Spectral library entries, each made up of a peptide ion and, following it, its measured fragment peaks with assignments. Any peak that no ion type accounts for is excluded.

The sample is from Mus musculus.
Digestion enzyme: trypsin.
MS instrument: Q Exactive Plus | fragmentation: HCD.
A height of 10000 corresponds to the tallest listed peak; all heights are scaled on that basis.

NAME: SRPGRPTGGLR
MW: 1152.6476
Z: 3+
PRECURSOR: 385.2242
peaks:
86.097	4118 = immonium L/I
112.087	2064 = immonium R-NH3
158.093	6552 = y1-NH3
175.120	5601 = y1
227.114	3770 = b2-NH3
244.141	1905 = b2
277.661	3295 = b5(2+)
300.676	1246 = y6(2+)
304.178	1657 = y9(3+)
379.219	1540 = prec-H2O(3+)
402.245	2393 = y4
455.767	10000 = y9(2+)
490.276	1530 = b10(2+)
503.295	1966 = y5
600.344	2818 = y6
$$$$
Posterior probability: 99%

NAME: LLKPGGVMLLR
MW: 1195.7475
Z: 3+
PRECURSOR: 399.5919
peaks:
84.082	1317 = immonium K-NH3
86.097	10000 = immonium L/I
104.053	1134 = immonium M
175.119	2598 = y1
199.181	1334 = a2
227.176	1378 = b2
271.177	365 = y2-NH3
283.176	504 = int KPG
288.204	903 = y2
311.173	462 = int PGGV
340.198	375 = int KPGG
401.288	1753 = y3
421.751	1194 = y8(2+)
485.797	977 = y9(2+)
532.329	1753 = y4
566.367	494 = b6
745.444	807 = y7
842.493	2505 = y8
$$$$
Posterior probability: 99%

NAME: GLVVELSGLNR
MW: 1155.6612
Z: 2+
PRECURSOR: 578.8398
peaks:
84.045	838 = immonium E-H2O
86.097	10000 = immonium L/I
102.056	595 = immonium E
143.118	2584 = a2
171.113	3637 = b2
175.120	2441 = y1
270.182	5211 = b3
321.683	1513 = y6-NH3(2+)
369.250	563 = b4
459.269	2298 = y4
546.301	4351 = y5
642.359	5840 = y6-NH3
659.386	4354 = y6
770.414	723 = y7-H2O
788.427	6970 = y7
887.496	5972 = y8
$$$$
Posterior probability: 99%

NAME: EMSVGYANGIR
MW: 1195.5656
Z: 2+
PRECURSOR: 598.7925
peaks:
84.045	2136 = immonium E-H2O
86.097	4717 = immonium L/I
102.056	1658 = a1
104.053	826 = immonium M
136.076	1075 = immonium Y
159.113	2207 = int SV-CO
175.120	1721 = y1
187.108	1019 = int SV
233.096	3003 = a2
243.081	685 = b2-H2O
261.091	1063 = b2
330.112	2024 = b3-H2O
348.124	529 = b3
429.180	586 = b4-H2O
459.267	662 = y4
486.202	429 = b5-H2O
530.306	2349 = y5
693.369	1902 = y6
733.364	457 = y7-NH3
750.391	10000 = y7
849.458	1732 = y8
936.493	4080 = y9
$$$$
Posterior probability: 99%